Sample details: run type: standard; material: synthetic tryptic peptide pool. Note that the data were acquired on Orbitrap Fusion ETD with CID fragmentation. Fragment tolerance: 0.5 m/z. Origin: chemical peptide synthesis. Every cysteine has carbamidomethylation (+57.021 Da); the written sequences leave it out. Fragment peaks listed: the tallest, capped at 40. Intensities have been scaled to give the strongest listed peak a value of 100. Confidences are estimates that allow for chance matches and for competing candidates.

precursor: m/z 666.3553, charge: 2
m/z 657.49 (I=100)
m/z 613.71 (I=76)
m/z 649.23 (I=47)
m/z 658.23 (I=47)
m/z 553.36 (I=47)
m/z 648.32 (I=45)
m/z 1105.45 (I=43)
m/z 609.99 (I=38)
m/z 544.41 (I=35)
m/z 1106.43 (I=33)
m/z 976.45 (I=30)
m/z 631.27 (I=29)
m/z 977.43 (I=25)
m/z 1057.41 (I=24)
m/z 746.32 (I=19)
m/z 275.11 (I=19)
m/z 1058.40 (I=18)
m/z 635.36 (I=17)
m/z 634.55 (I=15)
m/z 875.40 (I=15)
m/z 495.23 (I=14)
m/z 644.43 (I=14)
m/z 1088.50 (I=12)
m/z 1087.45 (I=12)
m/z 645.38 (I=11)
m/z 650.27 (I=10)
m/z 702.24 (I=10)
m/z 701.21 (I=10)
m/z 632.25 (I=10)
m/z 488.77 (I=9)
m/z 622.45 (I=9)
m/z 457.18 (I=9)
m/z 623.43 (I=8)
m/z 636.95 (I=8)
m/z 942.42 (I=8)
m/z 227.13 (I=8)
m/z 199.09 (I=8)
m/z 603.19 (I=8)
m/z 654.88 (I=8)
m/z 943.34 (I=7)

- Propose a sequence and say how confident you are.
  1) IIETEDQIDKK [0.99]

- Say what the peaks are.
  a2	199.09
b2	227.13
y2	275.11
b4	457.18
y8^2	488.77
y9^2	553.36
y10^2	609.99
y5	631.27
y5 M+1	632.25
precursor-H2O^2	657.49
precursor-NH3^2	658.23
b6	701.21
y6	746.32
y7	875.40
b8	942.42
y8	976.45
b9	1057.41
b9 M+1	1058.40
y9-H2O	1087.45
y9-NH3	1088.50
y9	1105.45
y9 M+1	1106.43

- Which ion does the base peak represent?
  The peak at m/z 657.49 comes from precursor-H2O^2, that is, the whole peptide after loss of water.

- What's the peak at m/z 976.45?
  It is y8 at m/z 976.45: the last 8 residues (TEDQIDKK), charge 1+.

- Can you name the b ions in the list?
  b2, b4, b6, b8 and b9.

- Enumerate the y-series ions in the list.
  y2, y5, y6, y7, y8, y9 and y10.